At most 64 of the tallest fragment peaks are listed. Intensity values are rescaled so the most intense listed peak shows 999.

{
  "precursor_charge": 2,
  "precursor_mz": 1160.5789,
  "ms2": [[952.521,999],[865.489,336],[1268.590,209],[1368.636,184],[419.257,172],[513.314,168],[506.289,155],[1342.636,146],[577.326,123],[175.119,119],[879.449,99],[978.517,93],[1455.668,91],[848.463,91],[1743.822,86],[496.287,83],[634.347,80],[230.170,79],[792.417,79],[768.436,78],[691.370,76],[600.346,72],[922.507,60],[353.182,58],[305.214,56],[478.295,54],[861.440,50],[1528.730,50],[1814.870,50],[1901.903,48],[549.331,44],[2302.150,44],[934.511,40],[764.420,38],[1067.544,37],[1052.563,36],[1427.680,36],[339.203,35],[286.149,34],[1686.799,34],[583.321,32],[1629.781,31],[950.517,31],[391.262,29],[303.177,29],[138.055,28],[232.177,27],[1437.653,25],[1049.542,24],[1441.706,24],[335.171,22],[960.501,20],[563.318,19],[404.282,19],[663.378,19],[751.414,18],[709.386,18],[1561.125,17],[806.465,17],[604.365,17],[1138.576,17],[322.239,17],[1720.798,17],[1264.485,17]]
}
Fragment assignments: y1 = 175.119, y2-NH3 = 286.149, y2 = 303.177, whole tag = 305.214, PLQ internal = 339.203, SPPA internal = 353.182, a1 = 391.262, b1 = 419.257, a2 = 478.295, y4-NH3 = 496.287, b2 = 506.289, y4 = 513.314, a3 = 549.331, PPASPL internal = 563.318, b3 = 577.326, y5-NH3 = 583.321, y5 = 600.346, b4 = 634.347, a5 = 663.378, b5 = 691.370, y7-NH3 = 751.414, a6 = 764.420, y7 = 768.436, b6 = 792.417, y8-NH3 = 848.463, b7-H2O = 861.440, y8 = 865.489, b7 = 879.449, y9-H2O = 934.511, a8 = 950.517, y9 = 952.521, b8-H2O = 960.501, b8 = 978.517, y10-H2O = 1049.542, y10 = 1067.544, y11-NH3 = 1268.590, y12 = 1342.636, b11 = 1368.636, a12 = 1427.680, b12-H2O = 1437.653, y13 = 1441.706, b12 = 1455.668, y14 = 1528.730, y15 = 1629.781, y16 = 1686.799, b15 = 1720.798, y17 = 1743.822, y18 = 1814.870, y19 = 1901.903
Candidate: (tmtpro)-NSAGGTSVGW(diox)DSPPASPLQR (confidence 90%)
Chemical formula: C92[13C]7H155N27[15N]2O35
Error: +0.7 ppm
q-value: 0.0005
Taxon: Mus musculus
Stretches of unproven order: G9-W10, P14-A15, P17-L18

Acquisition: This sample is of Mus musculus origin. Peptides were generated by digestion with trypsin. Mass spectrometer used: Orbitrap Fusion Lumos.